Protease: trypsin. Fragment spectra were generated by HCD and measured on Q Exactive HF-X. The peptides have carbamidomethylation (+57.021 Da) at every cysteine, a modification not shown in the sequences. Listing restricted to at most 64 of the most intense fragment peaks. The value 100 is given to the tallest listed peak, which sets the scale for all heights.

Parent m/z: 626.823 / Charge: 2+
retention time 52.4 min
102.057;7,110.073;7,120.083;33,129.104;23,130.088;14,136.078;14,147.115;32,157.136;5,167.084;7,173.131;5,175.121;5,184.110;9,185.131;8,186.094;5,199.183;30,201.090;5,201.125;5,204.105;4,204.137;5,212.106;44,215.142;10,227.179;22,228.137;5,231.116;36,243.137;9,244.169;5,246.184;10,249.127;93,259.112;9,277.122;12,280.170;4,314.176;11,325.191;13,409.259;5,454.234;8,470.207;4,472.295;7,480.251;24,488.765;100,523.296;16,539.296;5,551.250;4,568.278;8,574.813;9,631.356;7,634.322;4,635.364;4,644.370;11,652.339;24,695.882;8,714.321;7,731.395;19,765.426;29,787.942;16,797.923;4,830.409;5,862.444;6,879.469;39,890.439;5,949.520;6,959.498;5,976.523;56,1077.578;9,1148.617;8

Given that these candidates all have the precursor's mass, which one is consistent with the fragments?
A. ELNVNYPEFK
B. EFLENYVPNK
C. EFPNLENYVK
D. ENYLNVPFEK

Option: C; peptide: EFPNLENYVK. In terms of matched b and y ions, the counts are 3 for A, 4 for B, 9 for C and 2 for D.

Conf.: confident, 99%
Explained peaks: 102.06: a1, 120.08: Imm-F, 129.10: y1-18, 130.09: y1-17, 136.08: Imm-Y, 147.12: y1, 184.11: internal PN-28, 212.11: internal PN, 215.14: internal LE-28, 228.14: internal NL, 243.14: internal LE, 246.18: y2, 249.13: a2, 259.11: b2-18, 277.12: b2, 325.19: internal PNL, 454.23: internal PNLE, 470.21: b4-18, 480.25: y8-17^2, 488.77: y8^2, 523.30: y4, 568.28: internal PNLEN, 634.32: y5-18, 652.34: y5, 765.43: y6, 862.44: y7-17, 879.47: y7, 959.50: y8-17, 976.52: y8